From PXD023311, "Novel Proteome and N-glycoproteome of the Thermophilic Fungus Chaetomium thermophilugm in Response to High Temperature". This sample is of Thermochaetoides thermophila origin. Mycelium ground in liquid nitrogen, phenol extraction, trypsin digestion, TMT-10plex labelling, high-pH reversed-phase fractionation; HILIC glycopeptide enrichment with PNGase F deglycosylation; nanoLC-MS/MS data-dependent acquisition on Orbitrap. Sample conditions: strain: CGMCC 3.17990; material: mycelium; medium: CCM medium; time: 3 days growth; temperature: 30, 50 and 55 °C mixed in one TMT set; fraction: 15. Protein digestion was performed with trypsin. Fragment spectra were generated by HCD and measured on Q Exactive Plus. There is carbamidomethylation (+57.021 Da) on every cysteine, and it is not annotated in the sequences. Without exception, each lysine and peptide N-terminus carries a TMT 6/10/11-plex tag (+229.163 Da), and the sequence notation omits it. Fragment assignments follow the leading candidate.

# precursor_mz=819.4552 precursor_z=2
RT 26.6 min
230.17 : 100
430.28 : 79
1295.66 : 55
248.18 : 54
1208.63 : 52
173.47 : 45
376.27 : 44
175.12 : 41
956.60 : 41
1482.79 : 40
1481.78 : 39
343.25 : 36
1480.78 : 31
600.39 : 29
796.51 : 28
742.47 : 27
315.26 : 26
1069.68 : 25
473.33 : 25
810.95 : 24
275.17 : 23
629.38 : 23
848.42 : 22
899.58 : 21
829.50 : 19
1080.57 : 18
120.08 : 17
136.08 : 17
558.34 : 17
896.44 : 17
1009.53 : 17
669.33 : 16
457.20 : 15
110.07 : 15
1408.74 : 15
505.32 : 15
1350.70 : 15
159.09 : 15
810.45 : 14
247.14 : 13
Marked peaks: 175.12 -> y(1)+, 430.28 -> y(4)+, 896.44 -> y(8)+, 1009.53 -> y(9)+, 1080.57 -> y(10)+, 1295.66 -> y(12)+, 343.25 -> b(1)+, 558.34 -> b(3)+, 629.38 -> b(4)+, 742.47 -> b(5)+, 829.50 -> b(6)+, 1208.63 -> b(9)+, 1350.70 -> b(11)+, 315.26 -> a(1)+, 810.45 -> p-H2O++, 810.95 -> p-NH3++, 136.08 -> Imm-Y, 230.17 -> cleaved tag
Ranking:
  ISQALSTYDAAIR (0.99)
Mods: only the fixed ones; Molecular formula: C69[13C]4H121N18[15N]O23; Monoisotopic mass: 1636.8987 Da; Error: -1.8 ppm; Share of listed intensity explained: 50%; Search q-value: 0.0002; From protein: Putative oxysterol-binding protein (CTHT_0014900, G0S1U9); Location: 634-646